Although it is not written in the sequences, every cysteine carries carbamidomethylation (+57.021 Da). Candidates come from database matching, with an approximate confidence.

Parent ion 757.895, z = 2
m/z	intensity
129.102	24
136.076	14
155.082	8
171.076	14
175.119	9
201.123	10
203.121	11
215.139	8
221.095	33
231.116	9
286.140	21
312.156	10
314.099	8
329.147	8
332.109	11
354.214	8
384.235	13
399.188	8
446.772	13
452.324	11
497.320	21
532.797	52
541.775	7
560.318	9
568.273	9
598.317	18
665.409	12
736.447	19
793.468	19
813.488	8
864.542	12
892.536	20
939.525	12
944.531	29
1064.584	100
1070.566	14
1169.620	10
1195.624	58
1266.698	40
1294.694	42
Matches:
1. LNRLPAAGVGDMVMA (confidence 0.99)
Mods: none; Molecular formula: C64H111N19O19S2; Calculated monoisotopic mass: 1513.7745 Da; Bond coverage: 9 of 14; Protein: Large ribosomal subunit protein uL14 (RPL23, P62829); Position in protein: 49-63; Protein's organism: Homo sapiens; Precursor neutral mass: 1513.775 Da; Termini: one end was not made by the enzyme; Residues whose order the peaks leave open: L1-R3, P5-A6, G10-D11, M14-A15
Fragment ions: 221.095 = y2 | 384.235 = b3 | 497.320 = b4 | 665.409 = b6 | 736.447 = b7 | 793.468 = b8 | 892.536 = b9 | 446.772 = b9++ | 1064.584 = b11 | 532.797 = b11++ | 1195.624 = b12 | 598.317 = b12++ | 1294.694 = b13 | 864.542 = a9 | 1266.698 = a13 | 203.121 = int. MV-CO | 231.116 = int. MV | 329.147 = int. GVGD

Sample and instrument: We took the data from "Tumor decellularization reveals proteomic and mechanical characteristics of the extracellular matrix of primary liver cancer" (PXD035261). Sampled organism(s): Homo sapiens. The peptides come from proteins digested with trypsin. The measurements used Orbitrap Fusion Lumos as the mass spectrometer and HCD for fragmentation.